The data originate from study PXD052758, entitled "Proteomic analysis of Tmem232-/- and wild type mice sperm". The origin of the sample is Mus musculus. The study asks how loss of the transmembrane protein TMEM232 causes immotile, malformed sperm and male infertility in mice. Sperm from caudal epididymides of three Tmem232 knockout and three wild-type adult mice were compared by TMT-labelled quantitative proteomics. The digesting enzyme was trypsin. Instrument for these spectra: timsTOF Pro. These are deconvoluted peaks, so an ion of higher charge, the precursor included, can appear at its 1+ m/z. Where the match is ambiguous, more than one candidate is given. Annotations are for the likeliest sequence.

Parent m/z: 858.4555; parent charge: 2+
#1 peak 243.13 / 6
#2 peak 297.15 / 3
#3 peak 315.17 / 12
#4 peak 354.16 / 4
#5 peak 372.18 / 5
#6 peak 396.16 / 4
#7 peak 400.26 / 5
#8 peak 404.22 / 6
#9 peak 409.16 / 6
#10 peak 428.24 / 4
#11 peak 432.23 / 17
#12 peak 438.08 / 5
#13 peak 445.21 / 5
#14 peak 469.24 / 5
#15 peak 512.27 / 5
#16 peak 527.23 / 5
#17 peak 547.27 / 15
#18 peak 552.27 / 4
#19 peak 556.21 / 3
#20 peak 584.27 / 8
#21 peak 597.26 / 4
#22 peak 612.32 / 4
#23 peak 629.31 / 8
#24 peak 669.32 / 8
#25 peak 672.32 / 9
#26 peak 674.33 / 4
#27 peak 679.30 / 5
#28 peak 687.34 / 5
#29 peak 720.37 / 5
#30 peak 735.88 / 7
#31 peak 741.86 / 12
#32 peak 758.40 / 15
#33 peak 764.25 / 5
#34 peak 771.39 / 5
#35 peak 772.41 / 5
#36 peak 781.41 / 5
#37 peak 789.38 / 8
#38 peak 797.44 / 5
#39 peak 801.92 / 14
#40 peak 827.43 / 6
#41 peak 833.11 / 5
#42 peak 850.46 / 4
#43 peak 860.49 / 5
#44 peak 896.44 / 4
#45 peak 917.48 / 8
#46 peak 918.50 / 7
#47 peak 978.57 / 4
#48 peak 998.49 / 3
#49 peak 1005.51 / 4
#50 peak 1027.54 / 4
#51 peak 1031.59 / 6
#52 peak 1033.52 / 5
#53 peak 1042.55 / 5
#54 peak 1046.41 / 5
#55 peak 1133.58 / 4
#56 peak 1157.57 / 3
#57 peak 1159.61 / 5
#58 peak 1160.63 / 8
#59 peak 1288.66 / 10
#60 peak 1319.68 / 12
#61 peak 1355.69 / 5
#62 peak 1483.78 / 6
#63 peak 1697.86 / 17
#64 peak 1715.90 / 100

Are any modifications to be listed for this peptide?
No, nothing to report.

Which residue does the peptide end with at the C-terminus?
The residue is lysine (K).

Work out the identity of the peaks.
315.17 -> b3 | 372.18 -> internal IEE | 428.24 -> b4 | 547.27 -> y5 | 669.32 -> b6-NH3 | 735.88 -> b13^2 | 758.40 -> y13^2 | 771.39 -> y7-H2O | 781.41 -> b7-H2O | 789.38 -> y7 | 801.92 -> y14^2 | 917.48 -> y8 | 1159.61 -> y10 | 1288.66 -> y11 | 1355.69 -> b12 | 1715.90 -> prec

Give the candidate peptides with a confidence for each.
LSNIEELKEIDADVK
Estimated confidence: 0.99

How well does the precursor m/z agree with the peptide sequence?
Calculation gives m/z 858.4567, hence an error of -1.4 ppm.

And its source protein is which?
Pyruvate dehydrogenase E1 component subunit alpha, testis-specific form, mitochondrial (Pdha2, P35487), residues 330 to 344.

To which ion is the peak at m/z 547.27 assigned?
For m/z 547.27, the assignment is y5: the last 5 residues (DADVK), charge 1+.

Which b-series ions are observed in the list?
b3, b4, b12 and b13.